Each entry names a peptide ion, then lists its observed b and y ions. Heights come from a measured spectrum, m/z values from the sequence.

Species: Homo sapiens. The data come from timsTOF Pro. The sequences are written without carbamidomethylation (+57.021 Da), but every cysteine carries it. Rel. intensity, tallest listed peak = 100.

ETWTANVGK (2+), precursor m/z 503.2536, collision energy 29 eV
303.203	73	y3
488.283	100	y5
589.330	63	y6
775.410	65	y7
876.457	71	y8

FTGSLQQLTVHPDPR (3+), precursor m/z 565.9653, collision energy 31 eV
272.172	100	y2
306.145	45	b3
387.199	52	y3
393.177	14	b4
484.251	52	y4
621.310	52	y5
634.320	39	b6
655.349	39	b12(2+)
720.379	21	y6
761.388	23	b14(2+)
762.378	43	b7
821.426	37	y7
934.510	42	y8
1062.569	22	y9

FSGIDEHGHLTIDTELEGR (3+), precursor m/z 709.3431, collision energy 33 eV
474.267	19	y4
490.715	100	b9(2+)
573.804	58	y10(2+)
597.781	46	b11(2+)
654.323	70	b12(2+)
670.844	76	y12(2+)
704.357	48	y6
739.373	52	y13(2+)
803.895	33	y14(2+)
819.384	91	y7
826.881	44	b15(2+)
861.408	62	y15(2+)
932.468	26	y8
946.461	44	y17(2+)
980.422	24	b9
989.977	67	y18(2+)
1033.516	52	y9
1146.600	22	y10
1194.554	31	b11
1340.680	17	y12
1477.739	19	y13

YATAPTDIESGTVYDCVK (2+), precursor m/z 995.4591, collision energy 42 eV
336.155	77	b3
521.239	88	y4
684.302	81	y5
720.320	71	b7
783.371	78	y6
833.404	64	b8
941.440	66	y8
1028.472	82	y9
1157.514	100	y10
1270.598	89	y11
1583.726	76	y14
1584.706	29	b15

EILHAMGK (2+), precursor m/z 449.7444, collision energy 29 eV
335.175	70	y3
406.212	86	y4
543.271	100	y5
564.314	59	b5
656.355	86	y6
752.376	89	b7
769.439	58	y7

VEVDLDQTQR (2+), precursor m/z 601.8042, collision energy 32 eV
229.118	33	b2
303.178	74	y2
404.225	22	y3
443.214	28	b4
532.284	75	y4
647.311	73	y5
760.395	77	y6
875.422	100	y7
974.490	57	y8
1103.533	25	y9

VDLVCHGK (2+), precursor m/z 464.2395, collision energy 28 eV
328.187	83	b3
341.193	61	y3
501.224	100	y4
600.292	77	y5
713.376	54	y6
828.403	64	y7

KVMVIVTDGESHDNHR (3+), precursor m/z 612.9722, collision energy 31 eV
359.211	34	b3
426.221	92	y3
458.280	44	b4
476.205	100	y8(2+)
541.248	45	y4
571.364	31	b5
584.242	89	y10(2+)
633.777	55	y11(2+)
648.834	62	b12(2+)
670.432	51	b6
678.307	62	y5
690.319	50	y12(2+)
739.853	53	y13(2+)
765.339	46	y6
805.373	92	y14(2+)
854.907	58	y15(2+)
951.403	45	y8
1066.430	16	y9
1072.571	32	b10
1167.477	45	y10
1266.546	24	y11

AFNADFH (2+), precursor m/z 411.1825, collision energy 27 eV
303.145	47	y2
418.172	30	y3
489.209	34	y4
603.252	100	y5
750.321	36	y6

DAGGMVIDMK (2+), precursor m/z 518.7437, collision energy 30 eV
278.153	67	y2
393.180	20	y3
506.264	100	y4
605.333	54	y5
736.373	95	y6
793.395	36	y7
850.416	82	y8
890.375	45	b9

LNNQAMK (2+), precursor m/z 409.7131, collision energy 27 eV
278.153	100	y2
349.190	59	y3
477.249	84	y4
541.273	71	b5
591.292	84	y5
705.335	84	y6

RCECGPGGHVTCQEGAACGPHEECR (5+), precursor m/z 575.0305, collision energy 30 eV
335.150	31	y2
442.688	78	y7(2+)
446.182	61	b3
464.192	55	y3
506.198	65	b9(2+)
522.703	85	y8(2+)
555.732	72	b10(2+)
558.221	83	y9(2+)
593.235	71	y4
593.740	92	y10(2+)
606.212	40	b4
606.256	55	b11(2+)
622.251	75	y11(2+)
663.234	66	b5
686.271	100	b12(2+)
686.772	96	y12(2+)
730.294	65	y5
750.300	78	b13(2+)
760.286	36	b6
827.346	58	y6
874.329	86	b8
884.368	80	y7
1044.399	47	y8
1110.457	69	b10
1115.436	80	y9
1186.473	45	y10
1211.504	6	b11